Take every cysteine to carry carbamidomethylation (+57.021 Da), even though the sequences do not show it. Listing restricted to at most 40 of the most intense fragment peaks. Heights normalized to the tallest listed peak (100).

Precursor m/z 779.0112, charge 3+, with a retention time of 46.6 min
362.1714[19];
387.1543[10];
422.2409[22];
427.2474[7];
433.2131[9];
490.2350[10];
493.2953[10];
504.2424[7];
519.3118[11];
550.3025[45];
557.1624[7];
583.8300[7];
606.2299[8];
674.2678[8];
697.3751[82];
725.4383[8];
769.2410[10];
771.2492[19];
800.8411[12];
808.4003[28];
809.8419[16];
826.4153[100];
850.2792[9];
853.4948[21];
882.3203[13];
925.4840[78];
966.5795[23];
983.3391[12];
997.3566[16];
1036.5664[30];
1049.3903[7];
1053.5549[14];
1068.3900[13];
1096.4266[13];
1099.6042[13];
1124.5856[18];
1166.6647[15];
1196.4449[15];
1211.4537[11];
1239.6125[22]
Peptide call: DVFAGIDPDLDAQVEFGAFQK plus an iron(III) ion in place of three protons (+52.911 Da), site not determined (very likely)
Protein: Photosystem II CP47 reaction center protein (psbB, P56777)
Location: 477-497
What each peak is: {"362.1714": "b3", "422.2409": "y3", "433.2131": "b4", "490.2350": "b5", "550.3025": "y5", "697.3751": "y6", "771.2492": "b7", "808.4003": "y7-H2O", "826.4153": "y7", "925.4840": "y8", "983.3391": "b9", "1053.5549": "y9", "1096.4266": "b10", "1124.5856": "y10", "1211.4537": "b11", "1239.6125": "y11"}

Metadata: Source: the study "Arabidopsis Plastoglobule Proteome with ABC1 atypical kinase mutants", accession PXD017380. Sampled organism(s): Arabidopsis thaliana. Sample conditions: strain: Col-0; time: 2.5 weeks growth; medium: soil, 16 hour photoperiod. Proteins were digested with trypsin. The experiment used Q Exactive as its mass spectrometer.